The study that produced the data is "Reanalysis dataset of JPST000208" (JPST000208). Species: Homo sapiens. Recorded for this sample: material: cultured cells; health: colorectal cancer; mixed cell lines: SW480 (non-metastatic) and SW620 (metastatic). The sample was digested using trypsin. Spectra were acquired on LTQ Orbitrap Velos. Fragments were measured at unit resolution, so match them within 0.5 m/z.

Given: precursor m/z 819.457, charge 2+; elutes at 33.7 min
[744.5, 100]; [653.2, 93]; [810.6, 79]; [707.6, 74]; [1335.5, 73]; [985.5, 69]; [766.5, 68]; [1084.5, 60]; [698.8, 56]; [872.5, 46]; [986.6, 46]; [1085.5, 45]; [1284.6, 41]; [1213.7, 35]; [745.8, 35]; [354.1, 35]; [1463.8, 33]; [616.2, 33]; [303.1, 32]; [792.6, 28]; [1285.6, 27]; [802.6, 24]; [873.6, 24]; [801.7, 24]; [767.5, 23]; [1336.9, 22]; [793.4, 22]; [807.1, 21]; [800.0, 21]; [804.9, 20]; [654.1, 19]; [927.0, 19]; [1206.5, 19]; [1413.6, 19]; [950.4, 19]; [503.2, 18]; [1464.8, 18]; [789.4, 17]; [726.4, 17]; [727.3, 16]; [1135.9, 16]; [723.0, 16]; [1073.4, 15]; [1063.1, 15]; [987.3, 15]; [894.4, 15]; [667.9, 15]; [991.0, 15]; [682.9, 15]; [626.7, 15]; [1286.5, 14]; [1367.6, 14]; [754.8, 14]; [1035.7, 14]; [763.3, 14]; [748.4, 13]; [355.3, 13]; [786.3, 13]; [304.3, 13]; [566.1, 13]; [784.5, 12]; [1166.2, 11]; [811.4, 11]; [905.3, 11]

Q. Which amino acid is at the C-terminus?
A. Arginine, symbol R.

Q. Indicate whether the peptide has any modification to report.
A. The answer is no.

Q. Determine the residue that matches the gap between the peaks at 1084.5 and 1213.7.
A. The spacing comes out at 129.2. That corresponds to glutamate (E), residue mass 129.0.

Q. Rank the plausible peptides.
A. SHEAEVLKQLAEKR
Assignment confidence: 99%

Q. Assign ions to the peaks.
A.
ion	m/z
y6	744.5
b6	653.2
prec-H2O++	810.6
y12++	707.6
b12	1335.5
y8	985.5
b7	766.5
y9	1084.5
y7	872.5
y8 13C	986.6
y9 13C	1085.5
y11	1284.6
y10	1213.7
b3	354.1
b13	1463.8
y5	616.2
y2	303.1
y11 13C	1285.6
y7 13C	873.6
b7 13C	767.5
b6 13C	654.1
b11	1206.5
y12	1413.6
y4	503.2
b13 13C	1464.8
y6-H2O	726.4
b8	894.4
b7-H2O	748.4

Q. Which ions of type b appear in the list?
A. b3, b6, b7, b8, b11, b12 and b13.

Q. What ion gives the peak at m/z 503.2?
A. The ion y4 gives the peak at m/z 503.2; it corresponds to the last 4 residues (AEKR), charge 1+.

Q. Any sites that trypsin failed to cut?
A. No cut occurred after K8 and K13, so the count is 2.

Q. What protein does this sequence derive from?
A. Stathmin (STMN1, P16949), residues 63 to 76.